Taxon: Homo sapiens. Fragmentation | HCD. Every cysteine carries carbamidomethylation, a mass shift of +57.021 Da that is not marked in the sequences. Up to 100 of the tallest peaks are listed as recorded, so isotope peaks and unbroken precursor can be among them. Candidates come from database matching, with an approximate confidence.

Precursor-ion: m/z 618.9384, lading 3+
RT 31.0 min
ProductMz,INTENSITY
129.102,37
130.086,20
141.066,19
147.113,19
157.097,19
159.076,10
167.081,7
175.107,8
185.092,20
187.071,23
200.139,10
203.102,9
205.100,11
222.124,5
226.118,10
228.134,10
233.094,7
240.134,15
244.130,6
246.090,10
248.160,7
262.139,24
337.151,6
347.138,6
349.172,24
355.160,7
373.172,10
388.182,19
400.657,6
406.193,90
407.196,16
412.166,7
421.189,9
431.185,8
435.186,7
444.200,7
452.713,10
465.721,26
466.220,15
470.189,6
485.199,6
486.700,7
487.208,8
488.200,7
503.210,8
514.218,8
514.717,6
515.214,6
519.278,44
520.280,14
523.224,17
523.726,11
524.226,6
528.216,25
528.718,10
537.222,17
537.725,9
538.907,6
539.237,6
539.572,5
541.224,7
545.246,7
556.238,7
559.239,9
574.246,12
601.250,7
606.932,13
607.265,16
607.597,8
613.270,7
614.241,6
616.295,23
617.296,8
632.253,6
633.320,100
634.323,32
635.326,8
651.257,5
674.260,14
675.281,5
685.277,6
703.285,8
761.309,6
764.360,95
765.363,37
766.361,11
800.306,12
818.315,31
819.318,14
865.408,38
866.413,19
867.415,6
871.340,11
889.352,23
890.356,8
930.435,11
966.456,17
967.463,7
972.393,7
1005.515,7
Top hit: ADEKDDSGATTMNIGSDK
Reliability: almost certain
Cleavages seen: 13 of 17
Protein match: Coiled-coil domain-containing protein 43 (CCDC43, Q96MW1)
Residues: 145-162
Organism: Homo sapiens
Measured neutral mass: 1853.793 Da
Order taken from the database: A1-D2, E3-D5, S7-G8
Assignments: 129.102 (y1-H2O); 130.086 (y1-NH3); 147.113 (y1); 159.076 (a2); 175.107 (int. TT-CO); 185.092 (int. TT-H2O); 187.071 (b2); 200.139 (int. NI-CO); 203.102 (int. TT); 205.100 (int. TM-CO); 228.134 (int. NI); 233.094 (int. TM); 244.130 (y2-H2O); 246.090 (int. MN); 262.139 (y2); 347.138 (int. TMN); 349.172 (y3); 355.160 (int. DEK-H2O); 373.172 (int. DEK); 388.182 (y4-H2O); 400.657 (b8-H2O²⁺); 406.193 (y4); 407.196 (y4+i); 486.700 (b10-H2O²⁺); 488.200 (int. DEKD); 519.278 (y5); 520.280 (y5+i); 537.222 (b11-H2O²⁺); 537.725 (b11-H2O²⁺+i); 541.224 (b5-H2O); 559.239 (b5); 616.295 (y6-NH3); 617.296 (y6-NH3+i); 633.320 (y6); 634.323 (y6+i); 635.326 (y6+2i); 674.260 (b6); 764.360 (y7); 765.363 (y7+i); 766.361 (y7+2i); 800.306 (b8-H2O); 818.315 (b8); 819.318 (b8+i); 865.408 (y8); 866.413 (y8+i); 867.415 (y8+2i); 871.340 (b9-H2O); 889.352 (b9); 890.356 (b9+i); 966.456 (y9); 967.463 (y9+i); 972.393 (b10-H2O)